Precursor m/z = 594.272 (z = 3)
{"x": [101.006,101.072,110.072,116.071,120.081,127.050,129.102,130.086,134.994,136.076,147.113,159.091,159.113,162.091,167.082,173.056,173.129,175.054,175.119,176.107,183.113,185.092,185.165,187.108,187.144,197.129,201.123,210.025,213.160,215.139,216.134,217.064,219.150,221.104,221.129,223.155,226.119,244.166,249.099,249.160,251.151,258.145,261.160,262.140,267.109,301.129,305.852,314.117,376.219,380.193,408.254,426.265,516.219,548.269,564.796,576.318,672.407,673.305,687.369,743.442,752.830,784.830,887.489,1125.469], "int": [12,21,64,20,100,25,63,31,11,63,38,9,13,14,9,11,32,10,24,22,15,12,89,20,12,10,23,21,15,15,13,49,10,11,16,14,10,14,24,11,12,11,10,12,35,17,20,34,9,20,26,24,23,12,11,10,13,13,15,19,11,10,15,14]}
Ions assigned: 110.072 (imm. H) | 129.102 (y1-H2O) | 130.086 (y1-NH3) | 147.113 (y1) | 185.165 (a2) | 213.160 (b2) | 262.140 (y2) | 548.269 (y5) | 752.830 (y13-CH4SO²⁺) | 784.830 (y13²⁺) | 1125.469 (y10-CH4SO)
Possible peptides:
1. VIEHIM[Oxidation]EDLDTNADK with a sodium ion in place of a proton (+21.982 Da); the site is not settled: 0.40
2. another sequence or form: 0.60

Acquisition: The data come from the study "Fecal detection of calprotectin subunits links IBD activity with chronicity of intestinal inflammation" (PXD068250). The analysed material came from Homo sapiens. The enzyme used for digestion was trypsin. Instrument and fragmentation method: Orbitrap Eclipse, HCD.